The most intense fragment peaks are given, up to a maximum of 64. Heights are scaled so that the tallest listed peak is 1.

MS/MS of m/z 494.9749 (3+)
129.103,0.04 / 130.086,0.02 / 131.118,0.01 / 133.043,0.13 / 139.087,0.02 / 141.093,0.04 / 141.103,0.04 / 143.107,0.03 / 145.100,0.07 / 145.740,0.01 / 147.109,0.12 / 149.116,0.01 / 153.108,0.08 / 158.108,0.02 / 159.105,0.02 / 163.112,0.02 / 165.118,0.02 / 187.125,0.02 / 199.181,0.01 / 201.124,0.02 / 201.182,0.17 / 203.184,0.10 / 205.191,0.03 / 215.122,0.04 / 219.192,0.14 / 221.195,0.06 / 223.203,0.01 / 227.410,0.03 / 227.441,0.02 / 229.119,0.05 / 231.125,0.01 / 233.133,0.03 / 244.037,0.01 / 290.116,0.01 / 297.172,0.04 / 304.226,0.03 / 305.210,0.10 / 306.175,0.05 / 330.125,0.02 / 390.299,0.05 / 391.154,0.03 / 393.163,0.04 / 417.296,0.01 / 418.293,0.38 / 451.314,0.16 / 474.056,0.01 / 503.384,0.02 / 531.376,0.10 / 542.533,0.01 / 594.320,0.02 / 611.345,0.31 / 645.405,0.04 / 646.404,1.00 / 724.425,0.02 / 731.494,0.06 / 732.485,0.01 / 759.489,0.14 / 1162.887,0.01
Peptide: [iTRAQ8plex]-LLDLLC[Carbamidomethyl]K[iTRAQ8plex] (45%); alternatively [iTRAQ8plex]-IIDIIC[Carbamidomethyl]K[iTRAQ8plex] (45%); alternatively [iTRAQ8plex]-LLDLIC[Carbamidomethyl]K[iTRAQ8plex] (10%)
Precursor neutral mass: 1481.903 Da
Peak identities (first sequence):
129.103,0.04 ? / 130.086,0.02 ? / 131.118,0.01 ? / 133.043,0.13 Imm-C(cam) / 139.087,0.02 ? / 141.093,0.04 ? / 141.103,0.04 ? / 143.107,0.03 ? / 145.100,0.07 ? / 145.740,0.01 ? / 147.109,0.12 ? / 149.116,0.01 ? / 153.108,0.08 ? / 158.108,0.02 ? / 159.105,0.02 ? / 163.112,0.02 ? / 165.118,0.02 ? / 187.125,0.02 ? / 199.181,0.01 ? / 201.124,0.02 int LD-CO / 201.182,0.17 ? / 203.184,0.10 ? / 205.191,0.03 ? / 215.122,0.04 ? / 219.192,0.14 ? / 221.195,0.06 ? / 223.203,0.01 ? / 227.410,0.03 ? / 227.441,0.02 ? / 229.119,0.05 int LD / 231.125,0.01 ? / 233.133,0.03 ? / 244.037,0.01 ? / 290.116,0.01 ? / 297.172,0.04 ? / 304.226,0.03 ? / 305.210,0.10 cleaved tag / 306.175,0.05 y2++ / 330.125,0.02 ? / 390.299,0.05 a1 / 391.154,0.03 ? / 393.163,0.04 ? / 417.296,0.01 ? / 418.293,0.38 b1 / 451.314,0.16 y1 / 474.056,0.01 ? / 503.384,0.02 a2 / 531.376,0.10 b2 / 542.533,0.01 ? / 594.320,0.02 y2-NH3 / 611.345,0.31 y2 / 645.405,0.04 ? / 646.404,1.00 b3 / 724.425,0.02 y3 / 731.494,0.06 a4 / 732.485,0.01 ? / 759.489,0.14 b4 / 1162.887,0.01 ?

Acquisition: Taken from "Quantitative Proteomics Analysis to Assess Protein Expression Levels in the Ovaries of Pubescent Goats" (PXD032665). The sample analysed here came from Capra hircus. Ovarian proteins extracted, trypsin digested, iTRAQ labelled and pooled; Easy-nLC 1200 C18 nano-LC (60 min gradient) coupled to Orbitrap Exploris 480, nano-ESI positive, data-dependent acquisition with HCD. Sample details: strain: Anhui white goat; material: ovary; itraq mix: prepubertal and pubertal ovaries. Enzymatic digestion was performed using trypsin.